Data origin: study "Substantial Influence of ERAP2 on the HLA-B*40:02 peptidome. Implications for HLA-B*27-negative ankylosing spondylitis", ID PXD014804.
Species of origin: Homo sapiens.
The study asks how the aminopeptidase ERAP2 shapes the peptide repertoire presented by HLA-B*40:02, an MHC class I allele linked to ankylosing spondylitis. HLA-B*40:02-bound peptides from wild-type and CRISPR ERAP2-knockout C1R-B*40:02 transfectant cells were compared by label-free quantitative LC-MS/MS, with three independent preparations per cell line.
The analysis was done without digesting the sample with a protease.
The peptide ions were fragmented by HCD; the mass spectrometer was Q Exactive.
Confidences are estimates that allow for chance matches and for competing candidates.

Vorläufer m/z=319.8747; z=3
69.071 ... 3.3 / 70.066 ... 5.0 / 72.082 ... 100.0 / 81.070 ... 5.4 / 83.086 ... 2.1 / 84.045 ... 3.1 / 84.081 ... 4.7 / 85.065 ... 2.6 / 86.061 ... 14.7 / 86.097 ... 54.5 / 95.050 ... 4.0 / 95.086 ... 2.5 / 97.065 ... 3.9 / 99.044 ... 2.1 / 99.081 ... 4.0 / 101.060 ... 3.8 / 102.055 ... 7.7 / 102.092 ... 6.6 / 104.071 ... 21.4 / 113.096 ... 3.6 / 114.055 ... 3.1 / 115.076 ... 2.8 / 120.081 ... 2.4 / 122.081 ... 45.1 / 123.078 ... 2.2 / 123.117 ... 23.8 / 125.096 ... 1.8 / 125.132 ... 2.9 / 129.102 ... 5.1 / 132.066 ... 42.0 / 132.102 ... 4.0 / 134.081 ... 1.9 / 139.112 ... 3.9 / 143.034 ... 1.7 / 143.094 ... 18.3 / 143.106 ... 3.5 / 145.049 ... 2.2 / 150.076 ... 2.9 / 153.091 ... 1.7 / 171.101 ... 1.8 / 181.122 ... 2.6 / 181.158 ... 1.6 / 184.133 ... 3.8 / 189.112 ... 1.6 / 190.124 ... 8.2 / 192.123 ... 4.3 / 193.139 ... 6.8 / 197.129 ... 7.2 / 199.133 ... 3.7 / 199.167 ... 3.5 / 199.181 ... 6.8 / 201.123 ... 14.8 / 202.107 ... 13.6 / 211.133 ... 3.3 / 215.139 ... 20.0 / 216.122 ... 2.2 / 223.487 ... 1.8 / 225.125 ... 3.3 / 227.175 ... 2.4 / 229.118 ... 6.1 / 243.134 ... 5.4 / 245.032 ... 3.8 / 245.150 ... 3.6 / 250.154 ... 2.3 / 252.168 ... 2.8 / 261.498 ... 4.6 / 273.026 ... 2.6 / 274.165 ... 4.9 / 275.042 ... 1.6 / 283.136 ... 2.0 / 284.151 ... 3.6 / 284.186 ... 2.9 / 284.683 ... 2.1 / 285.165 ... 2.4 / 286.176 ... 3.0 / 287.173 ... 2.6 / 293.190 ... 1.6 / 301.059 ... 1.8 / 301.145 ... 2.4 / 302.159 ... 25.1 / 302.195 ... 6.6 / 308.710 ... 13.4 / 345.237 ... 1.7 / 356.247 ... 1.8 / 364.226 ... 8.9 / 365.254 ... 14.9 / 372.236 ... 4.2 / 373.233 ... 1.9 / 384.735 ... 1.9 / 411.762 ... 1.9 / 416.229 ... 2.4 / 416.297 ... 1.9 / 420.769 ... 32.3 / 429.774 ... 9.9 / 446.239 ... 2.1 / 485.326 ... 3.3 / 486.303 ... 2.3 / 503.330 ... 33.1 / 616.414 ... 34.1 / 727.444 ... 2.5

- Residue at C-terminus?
  Leucine or isoleucine, symbol L/I.

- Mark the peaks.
  immonium V 72.082
immonium E-H2O 84.045
immonium K-NH3 84.081
immonium L/I 86.097
immonium E 102.055
y1 132.102
LL-CO internal 199.181
a2 201.123
EL-CO internal 215.139
EL-H2O internal 225.125
LL internal 227.175
b2 229.118
EL internal 243.134
y4++ 252.168
y5++ 308.710
y6-H2O++ 356.247
y6++ 365.254
SRK internal 372.236
y3 416.297
y7-H2O++ 420.769
y7++ 429.774
y4-NH3 486.303
y4 503.330
y5 616.414

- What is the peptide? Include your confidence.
    VELLSRKL: confident

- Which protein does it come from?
  E3 ubiquitin-protein ligase BRE1A (RNF20, Q5VTR2), residues 199 to 206.